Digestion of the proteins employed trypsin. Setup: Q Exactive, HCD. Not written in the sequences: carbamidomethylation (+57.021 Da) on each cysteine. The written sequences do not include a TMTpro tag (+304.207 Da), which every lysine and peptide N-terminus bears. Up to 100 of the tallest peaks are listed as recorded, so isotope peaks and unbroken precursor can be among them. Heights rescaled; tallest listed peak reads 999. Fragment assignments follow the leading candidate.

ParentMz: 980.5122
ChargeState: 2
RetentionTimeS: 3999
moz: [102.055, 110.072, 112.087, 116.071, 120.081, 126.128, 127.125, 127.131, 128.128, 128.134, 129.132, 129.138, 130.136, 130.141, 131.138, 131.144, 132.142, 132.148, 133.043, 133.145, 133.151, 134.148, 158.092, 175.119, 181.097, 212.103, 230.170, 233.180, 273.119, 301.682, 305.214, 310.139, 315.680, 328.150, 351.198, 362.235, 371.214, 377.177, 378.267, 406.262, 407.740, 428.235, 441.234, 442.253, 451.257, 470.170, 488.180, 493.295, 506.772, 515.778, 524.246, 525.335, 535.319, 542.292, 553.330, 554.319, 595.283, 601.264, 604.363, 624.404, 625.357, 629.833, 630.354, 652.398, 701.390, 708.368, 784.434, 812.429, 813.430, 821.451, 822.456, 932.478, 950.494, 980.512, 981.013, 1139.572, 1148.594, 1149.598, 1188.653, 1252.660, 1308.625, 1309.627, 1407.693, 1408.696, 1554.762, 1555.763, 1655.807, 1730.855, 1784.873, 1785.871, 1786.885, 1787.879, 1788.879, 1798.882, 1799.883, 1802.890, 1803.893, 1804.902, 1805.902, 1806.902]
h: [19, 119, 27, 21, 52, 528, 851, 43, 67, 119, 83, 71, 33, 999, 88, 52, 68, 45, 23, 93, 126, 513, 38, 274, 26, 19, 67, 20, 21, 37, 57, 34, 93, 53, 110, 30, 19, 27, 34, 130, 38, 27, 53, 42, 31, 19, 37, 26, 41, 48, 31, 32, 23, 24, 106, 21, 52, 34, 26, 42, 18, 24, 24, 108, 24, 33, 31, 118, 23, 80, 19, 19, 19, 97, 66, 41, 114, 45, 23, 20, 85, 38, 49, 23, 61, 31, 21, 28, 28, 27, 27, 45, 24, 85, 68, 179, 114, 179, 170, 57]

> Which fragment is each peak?
y1 +R at 175.12, y3 +SD at 377.18, y4 +F at 524.25, y5 +A at 595.28, y6 +I at 708.37, y7 +I at 821.45, y8 +E at 950.49, y10 +PT at 1148.59, y11 +C at 1308.63, y12 +V at 1407.69, y13 +F at 1554.76, b1 +T at 406.26, b2 +F at 553.33, b3 +V at 652.40, b4 +C at 812.43, b7 +PTE at 1139.57, b8 +I at 1252.66, y1-NH3 at 158.09, y2-NH3 at 273.12, y8-H2O at 932.48, b2-H2O at 535.32, a1 at 378.27, a2 at 525.34, a3 at 624.40, a4 at 784.43, prec++ at 980.51, int. PTE-H2O at 310.14, int. PTE at 328.15, int. PTEI at 441.23, int. CPTE at 488.18, int. PTEII at 554.32, int. PTEIIA at 625.36, E immonium at 102.06, R-NH3 immonium at 112.09, F immonium at 120.08, C(cam) immonium at 133.04, whole tag at 305.21, reporter at 126.13, reporter at 127.13, reporter at 127.13, reporter at 128.13, reporter at 128.13, reporter at 129.13, reporter at 129.14, reporter at 130.14, reporter at 130.14, reporter at 131.14, reporter at 131.14, reporter at 132.14, reporter at 132.15, reporter at 133.15, reporter at 133.15, reporter at 134.15, b4 iso1 at 813.43, y7 iso1 at 822.46, prec++ iso1 at 981.01, y10 iso1 at 1149.60, y11 iso1 at 1309.63, y12 iso1 at 1408.70, y13 iso1 at 1555.76

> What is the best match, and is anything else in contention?
#1 TFVCPTEIIAFSDR 99%

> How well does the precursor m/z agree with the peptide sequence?
The computed m/z is 980.5121; the error is therefore +0.1 ppm.

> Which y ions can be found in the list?
y1, y3, y4, y5, y6, y7, y8, y10, y11, y12 and y13.